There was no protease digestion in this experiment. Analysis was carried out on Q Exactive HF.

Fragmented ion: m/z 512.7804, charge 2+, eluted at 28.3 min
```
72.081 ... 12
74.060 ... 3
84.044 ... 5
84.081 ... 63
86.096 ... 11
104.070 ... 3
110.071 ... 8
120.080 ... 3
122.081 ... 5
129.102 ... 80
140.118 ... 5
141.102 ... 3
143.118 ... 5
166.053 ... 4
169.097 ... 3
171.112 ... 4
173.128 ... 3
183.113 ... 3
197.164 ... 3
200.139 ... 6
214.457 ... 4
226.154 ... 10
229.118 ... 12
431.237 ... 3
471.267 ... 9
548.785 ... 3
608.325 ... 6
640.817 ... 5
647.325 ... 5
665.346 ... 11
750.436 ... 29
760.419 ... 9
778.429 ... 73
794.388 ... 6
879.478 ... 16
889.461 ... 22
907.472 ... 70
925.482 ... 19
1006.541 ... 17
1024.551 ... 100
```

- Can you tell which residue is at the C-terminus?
  It is valine (V).

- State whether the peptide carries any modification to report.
  No reportable modification.

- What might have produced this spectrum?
  RAKDHGLEV (confident, 98%)

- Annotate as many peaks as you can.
  72.081 imm V, 84.044 imm E-H2O, 84.081 imm K-NH3, 86.096 imm L/I, 110.071 imm H, 229.118 y2-H2O, 471.267 b4, 608.325 b5, 665.346 b6, 750.436 a7, 760.419 b7-H2O, 778.429 b7, 879.478 a8, 889.461 b8-H2O, 907.472 b8, 1024.551 precursor

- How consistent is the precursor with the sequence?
  The calculated m/z comes out at 512.7803, for an error of +0.1 ppm.

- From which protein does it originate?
  U8 snoRNA-decapping enzyme (NUDT16, Q96DE0, Homo sapiens), residues 129 to 137.

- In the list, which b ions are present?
  b4, b5, b6, b7 and b8.

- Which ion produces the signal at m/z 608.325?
  m/z 608.325 corresponds to b5, i.e. the first 5 residues (RAKDH), charge 1+.